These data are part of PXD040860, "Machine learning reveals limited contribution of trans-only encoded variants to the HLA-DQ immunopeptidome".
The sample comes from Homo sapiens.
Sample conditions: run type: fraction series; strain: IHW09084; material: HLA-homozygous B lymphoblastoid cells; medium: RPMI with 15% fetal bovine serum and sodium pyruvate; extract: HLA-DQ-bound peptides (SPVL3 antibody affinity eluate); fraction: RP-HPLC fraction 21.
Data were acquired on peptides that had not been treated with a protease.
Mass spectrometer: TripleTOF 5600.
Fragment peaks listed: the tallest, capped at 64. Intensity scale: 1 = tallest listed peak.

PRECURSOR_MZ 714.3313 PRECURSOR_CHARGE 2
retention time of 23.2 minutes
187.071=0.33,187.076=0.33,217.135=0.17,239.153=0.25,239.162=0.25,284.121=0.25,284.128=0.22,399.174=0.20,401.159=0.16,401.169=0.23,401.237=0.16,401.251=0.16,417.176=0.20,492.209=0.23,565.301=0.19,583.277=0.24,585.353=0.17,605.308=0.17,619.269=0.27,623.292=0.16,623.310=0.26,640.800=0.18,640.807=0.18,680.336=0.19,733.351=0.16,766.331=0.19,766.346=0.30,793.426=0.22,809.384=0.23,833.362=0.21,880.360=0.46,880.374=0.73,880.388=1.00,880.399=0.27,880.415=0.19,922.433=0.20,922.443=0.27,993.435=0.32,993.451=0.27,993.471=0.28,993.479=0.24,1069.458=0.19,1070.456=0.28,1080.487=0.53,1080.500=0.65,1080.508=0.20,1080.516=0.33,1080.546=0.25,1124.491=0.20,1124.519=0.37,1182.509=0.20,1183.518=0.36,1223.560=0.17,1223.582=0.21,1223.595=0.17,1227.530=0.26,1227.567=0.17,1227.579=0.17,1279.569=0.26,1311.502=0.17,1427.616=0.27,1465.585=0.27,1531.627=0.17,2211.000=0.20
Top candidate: EAFSINFRDAEE
Estimated confidence: 0.99
Alternative assignments: none in contention
Calculated mass: 1426.6365 Da
Precursor error: +8.1 ppm
Share of listed intensity explained: 19%
Backbone bonds with an ion: 8 of 11
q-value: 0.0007
Organism: Bos taurus
Observed mass: 1426.648 Da
Residues whose order the peaks leave open: E1-A2, R8-D9, A10-E11
Labelled peaks:
417.18: b4-H2O
619.27: y5
640.80: b11^2
766.33: y6
809.38: b7
880.37: y7
993.47: y8
1080.50: y9
1080.51: b9
1227.57: y10